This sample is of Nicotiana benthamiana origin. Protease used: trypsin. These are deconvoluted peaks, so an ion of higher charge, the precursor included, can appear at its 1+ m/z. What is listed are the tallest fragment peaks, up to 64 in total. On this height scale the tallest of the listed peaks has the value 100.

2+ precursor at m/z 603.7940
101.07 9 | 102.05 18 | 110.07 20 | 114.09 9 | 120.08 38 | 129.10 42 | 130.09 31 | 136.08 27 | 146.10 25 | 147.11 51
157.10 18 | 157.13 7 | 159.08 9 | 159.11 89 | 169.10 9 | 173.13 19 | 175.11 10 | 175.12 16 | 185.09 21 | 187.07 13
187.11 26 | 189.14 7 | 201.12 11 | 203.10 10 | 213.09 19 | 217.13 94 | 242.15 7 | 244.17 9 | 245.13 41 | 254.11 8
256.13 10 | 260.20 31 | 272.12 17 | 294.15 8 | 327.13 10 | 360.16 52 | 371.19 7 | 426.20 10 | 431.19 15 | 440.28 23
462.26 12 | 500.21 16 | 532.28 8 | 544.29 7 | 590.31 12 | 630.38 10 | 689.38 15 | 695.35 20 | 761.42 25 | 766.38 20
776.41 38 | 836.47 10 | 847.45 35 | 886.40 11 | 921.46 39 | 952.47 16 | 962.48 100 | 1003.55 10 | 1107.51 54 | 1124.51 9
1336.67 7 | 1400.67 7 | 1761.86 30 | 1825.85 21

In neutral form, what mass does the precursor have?
1205.573 Da. Working: subtract the proton mass 1.00728 from the m/z, then multiply by 2.

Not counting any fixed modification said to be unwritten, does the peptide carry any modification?
Yes, this peptide has carbamidomethylation on C4.

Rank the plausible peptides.
  VGEC[+57.0215]MQELIK: near certain

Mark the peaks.
imm. Q at 101.07 | imm. E at 102.05 | a2 at 129.10 | y1-17 at 130.09 | y1 at 147.11 | b2 at 157.10 | y2 at 260.20 | QEL internal at 371.19 | y5 at 630.38 | y6 at 761.42 | y7 at 921.46 | y9 at 1107.51

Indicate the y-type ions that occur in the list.
y1, y2, y5, y6, y7 and y9.